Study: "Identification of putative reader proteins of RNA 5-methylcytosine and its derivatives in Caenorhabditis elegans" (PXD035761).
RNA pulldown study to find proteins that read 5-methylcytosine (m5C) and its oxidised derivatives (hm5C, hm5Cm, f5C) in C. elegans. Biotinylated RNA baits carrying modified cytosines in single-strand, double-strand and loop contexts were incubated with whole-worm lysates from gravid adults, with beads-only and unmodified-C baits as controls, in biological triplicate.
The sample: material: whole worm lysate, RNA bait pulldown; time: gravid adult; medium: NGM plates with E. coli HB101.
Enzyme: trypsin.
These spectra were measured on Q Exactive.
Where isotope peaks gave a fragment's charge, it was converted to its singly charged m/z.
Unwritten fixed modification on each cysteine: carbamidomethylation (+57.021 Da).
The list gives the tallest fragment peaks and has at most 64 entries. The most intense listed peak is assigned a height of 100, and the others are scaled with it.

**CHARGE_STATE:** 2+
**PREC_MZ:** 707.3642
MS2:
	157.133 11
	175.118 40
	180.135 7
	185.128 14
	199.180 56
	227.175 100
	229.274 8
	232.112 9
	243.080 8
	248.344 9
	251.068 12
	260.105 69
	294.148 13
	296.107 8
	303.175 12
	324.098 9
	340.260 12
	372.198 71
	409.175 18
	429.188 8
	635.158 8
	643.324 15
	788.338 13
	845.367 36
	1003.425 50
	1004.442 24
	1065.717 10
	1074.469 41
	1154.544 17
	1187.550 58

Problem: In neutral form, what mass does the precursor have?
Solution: In daltons, 1412.714, from (m/z − 1.00728) × 2.

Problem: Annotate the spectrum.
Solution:
ion	m/z
b2+	227.175
y11+	1187.550
a2+	199.180
y9+	1003.425
y10+	1074.469
y1+	175.118
y7+	845.367
IA internal	185.128
y6+	788.338
b3+	340.260
IA-CO internal	157.133

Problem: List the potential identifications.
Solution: IIIASAGPEEEER, 99%

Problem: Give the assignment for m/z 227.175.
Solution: m/z 227.175 represents b2+, namely the first 2 residues (II), charge 1+.

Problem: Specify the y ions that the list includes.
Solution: y1, y6, y7, y9, y10 and y11.